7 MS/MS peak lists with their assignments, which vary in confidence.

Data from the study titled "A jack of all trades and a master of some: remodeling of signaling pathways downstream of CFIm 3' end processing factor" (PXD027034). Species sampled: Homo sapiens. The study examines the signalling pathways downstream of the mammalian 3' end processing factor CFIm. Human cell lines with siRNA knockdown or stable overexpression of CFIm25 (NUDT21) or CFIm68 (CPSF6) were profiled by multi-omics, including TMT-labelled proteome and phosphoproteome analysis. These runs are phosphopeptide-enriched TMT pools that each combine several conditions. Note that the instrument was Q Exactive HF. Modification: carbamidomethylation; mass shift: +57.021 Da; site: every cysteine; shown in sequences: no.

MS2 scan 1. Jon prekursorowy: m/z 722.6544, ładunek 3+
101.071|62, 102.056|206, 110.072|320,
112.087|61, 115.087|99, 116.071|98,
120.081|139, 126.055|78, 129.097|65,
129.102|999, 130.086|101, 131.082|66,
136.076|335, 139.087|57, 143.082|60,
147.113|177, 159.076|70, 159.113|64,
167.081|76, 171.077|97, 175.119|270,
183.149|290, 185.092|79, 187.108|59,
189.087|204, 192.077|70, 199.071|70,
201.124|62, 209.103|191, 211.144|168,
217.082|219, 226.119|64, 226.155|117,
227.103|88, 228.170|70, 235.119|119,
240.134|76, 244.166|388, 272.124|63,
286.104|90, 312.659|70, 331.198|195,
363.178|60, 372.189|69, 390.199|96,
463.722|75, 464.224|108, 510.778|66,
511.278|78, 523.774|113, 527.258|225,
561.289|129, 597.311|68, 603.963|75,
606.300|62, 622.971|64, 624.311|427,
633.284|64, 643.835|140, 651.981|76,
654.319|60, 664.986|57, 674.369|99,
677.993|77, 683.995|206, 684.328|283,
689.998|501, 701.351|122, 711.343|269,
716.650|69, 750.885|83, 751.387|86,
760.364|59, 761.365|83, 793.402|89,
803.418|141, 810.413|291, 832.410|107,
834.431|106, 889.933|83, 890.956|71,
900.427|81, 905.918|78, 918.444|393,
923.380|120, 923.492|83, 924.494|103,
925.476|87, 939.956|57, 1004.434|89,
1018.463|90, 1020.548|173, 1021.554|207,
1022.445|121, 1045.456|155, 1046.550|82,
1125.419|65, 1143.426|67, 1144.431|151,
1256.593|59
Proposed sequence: GGSGSHNWGT(ph)VKDELTESPK
Match confidence: 0.75
Alternatives: GGSGS(ph)HNWGTVKDELTESPK, probability 0.10; GGS(ph)GSHNWGTVKDELTESPK, probability 0.10
Localization is not certain.
Organism: Homo sapiens | Measured neutral mass: 2164.941 Da
Assigned peaks (best match): 102.056 -> E immonium, 110.072 -> H immonium, 129.102 -> y1-H2O, 130.086 -> y1-NH3, 147.113 -> y1, 226.155 -> y2-H2O, 244.166 -> y2, 331.198 -> y3, 523.774 -> y9²⁺, 561.289 -> y5, 633.284 -> b13-H3PO4²⁺, 674.369 -> y6, 689.998 -> precursor-H3PO4³⁺, 716.650 -> precursor-H2O³⁺, 793.402 -> y14-H3PO4²⁺, 803.418 -> y7, 900.427 -> y8-H2O, 918.444 -> y8, 923.380 -> b10-H3PO4, 1022.445 -> b11-H3PO4, 1046.550 -> y9

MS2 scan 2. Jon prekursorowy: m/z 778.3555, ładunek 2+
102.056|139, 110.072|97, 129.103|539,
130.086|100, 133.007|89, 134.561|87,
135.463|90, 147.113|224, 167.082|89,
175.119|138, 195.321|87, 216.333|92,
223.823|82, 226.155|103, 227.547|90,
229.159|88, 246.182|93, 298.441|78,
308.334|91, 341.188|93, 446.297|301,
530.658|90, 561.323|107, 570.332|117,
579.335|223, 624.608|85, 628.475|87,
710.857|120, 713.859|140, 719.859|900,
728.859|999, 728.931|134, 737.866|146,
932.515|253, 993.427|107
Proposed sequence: none found
Measured neutral mass: 1554.696 Da

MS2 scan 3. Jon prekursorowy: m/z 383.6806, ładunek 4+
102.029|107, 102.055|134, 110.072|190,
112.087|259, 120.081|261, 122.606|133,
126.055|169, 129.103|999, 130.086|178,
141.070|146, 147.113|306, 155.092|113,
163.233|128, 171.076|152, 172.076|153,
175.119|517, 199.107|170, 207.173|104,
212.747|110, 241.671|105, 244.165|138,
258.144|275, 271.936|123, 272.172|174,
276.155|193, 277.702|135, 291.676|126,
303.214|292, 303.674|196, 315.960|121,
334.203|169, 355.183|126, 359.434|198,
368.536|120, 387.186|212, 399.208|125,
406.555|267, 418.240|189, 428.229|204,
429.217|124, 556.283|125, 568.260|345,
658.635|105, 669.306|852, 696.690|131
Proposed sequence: no peptide assigned
Measured neutral mass: 1530.693 Da

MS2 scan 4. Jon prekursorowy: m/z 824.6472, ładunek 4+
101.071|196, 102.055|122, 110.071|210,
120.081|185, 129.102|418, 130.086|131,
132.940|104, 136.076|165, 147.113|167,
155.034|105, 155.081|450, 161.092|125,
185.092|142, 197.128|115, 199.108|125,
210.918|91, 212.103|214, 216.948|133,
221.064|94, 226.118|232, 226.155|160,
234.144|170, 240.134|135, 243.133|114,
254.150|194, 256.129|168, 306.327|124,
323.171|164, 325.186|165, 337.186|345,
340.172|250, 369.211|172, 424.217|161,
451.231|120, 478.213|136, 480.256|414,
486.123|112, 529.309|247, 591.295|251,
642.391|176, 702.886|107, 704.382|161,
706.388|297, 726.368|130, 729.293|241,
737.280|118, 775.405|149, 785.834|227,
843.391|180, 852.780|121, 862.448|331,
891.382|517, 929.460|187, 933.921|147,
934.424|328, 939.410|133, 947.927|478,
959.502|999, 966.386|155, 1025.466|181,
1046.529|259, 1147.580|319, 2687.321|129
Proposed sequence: no confident match
Measured neutral mass: 3294.560 Da

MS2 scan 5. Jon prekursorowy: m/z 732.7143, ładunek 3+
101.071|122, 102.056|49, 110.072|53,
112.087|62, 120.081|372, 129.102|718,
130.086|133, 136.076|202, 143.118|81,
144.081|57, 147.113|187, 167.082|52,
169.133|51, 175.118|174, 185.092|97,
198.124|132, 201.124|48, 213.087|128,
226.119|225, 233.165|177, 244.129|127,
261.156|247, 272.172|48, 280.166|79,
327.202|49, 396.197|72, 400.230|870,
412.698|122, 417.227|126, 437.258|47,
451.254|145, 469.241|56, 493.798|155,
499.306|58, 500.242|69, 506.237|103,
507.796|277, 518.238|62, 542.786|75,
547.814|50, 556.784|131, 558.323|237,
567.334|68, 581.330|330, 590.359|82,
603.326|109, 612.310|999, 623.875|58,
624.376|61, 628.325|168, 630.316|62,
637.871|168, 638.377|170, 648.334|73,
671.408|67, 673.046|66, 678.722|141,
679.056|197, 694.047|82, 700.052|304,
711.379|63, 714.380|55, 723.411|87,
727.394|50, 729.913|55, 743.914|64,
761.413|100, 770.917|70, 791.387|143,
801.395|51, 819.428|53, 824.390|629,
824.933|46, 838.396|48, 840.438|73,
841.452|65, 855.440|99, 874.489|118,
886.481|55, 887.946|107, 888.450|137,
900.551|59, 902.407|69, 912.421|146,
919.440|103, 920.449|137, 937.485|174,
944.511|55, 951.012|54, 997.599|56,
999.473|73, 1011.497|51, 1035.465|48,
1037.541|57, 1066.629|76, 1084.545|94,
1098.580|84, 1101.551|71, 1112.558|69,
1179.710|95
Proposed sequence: M(ox)RIPNYQLS(ph)PTKLPSINK
Match confidence: 0.99
Calculated mass: 2195.1174 Da | Share of listed intensity explained: 30% | Cleavages seen: 10 of 17 | Organism: Homo sapiens | Measured neutral mass: 2195.121 Da
Assigned peaks: 101.071 -> Q immonium, 112.087 -> R-NH3 immonium, 129.102 -> y1-H2O, 130.086 -> y1-NH3, 136.076 -> Y immonium, 147.113 -> y1, 244.129 -> y2-NH3, 261.156 -> y2, 327.202 -> y6-H2O²⁺, 396.197 -> b6²⁺, 417.227 -> b3, 499.306 -> y9²⁺, 558.323 -> y5, 590.359 -> y11-H3PO4²⁺, 624.376 -> int. PTKLPS, 628.325 -> b5, 671.408 -> y6, 700.052 -> precursor-H3PO4³⁺, 711.379 -> precursor-CH4SO³⁺, 714.380 -> b12-H3PO4²⁺, 727.394 -> b6-CH4SO, 770.917 -> b13-H3PO4²⁺, 791.387 -> b6, 855.440 -> b7-CH4SO, 900.551 -> y8, 919.440 -> b7, 997.599 -> y9, 1066.629 -> y10-H3PO4, 1098.580 -> precursor²⁺, 1101.551 -> b9-H3PO4, 1179.710 -> y11-H3PO4

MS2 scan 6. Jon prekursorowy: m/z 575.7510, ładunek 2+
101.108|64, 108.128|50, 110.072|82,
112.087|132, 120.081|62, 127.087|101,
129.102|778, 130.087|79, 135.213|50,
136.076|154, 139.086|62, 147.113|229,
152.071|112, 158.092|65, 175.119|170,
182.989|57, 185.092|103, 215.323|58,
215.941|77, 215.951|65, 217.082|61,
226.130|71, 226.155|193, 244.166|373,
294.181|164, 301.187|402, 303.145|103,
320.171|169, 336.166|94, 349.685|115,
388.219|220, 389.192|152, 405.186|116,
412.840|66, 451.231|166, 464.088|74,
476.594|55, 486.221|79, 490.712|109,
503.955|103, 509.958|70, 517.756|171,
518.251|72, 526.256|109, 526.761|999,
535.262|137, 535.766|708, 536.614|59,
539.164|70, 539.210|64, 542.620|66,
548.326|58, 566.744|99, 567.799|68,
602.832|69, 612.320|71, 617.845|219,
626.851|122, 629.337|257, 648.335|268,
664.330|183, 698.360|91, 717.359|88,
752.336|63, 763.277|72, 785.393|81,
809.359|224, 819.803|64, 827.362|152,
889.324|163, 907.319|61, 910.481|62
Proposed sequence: unknown
Measured neutral mass: 1149.487 Da

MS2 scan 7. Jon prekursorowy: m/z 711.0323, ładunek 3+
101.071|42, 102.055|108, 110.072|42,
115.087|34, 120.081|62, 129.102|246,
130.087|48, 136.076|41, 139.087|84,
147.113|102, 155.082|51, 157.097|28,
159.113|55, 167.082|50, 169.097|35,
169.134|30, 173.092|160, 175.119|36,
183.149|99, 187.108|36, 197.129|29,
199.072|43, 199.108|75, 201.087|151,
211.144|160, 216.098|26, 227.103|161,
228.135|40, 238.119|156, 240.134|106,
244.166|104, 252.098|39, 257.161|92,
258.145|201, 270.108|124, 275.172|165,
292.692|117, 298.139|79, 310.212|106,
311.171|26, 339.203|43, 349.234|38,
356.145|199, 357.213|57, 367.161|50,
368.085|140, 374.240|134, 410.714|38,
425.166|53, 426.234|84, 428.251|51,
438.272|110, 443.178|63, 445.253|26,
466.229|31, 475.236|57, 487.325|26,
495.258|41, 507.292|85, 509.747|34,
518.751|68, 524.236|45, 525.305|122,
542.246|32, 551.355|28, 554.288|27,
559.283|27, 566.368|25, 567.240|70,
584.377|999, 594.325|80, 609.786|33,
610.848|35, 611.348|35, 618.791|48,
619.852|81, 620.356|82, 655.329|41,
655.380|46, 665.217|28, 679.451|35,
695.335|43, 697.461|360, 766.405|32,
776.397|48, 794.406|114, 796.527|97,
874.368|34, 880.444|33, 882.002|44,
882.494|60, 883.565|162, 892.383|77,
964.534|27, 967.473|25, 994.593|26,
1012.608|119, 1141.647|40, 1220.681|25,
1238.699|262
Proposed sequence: no reliable match
Measured neutral mass: 2130.075 Da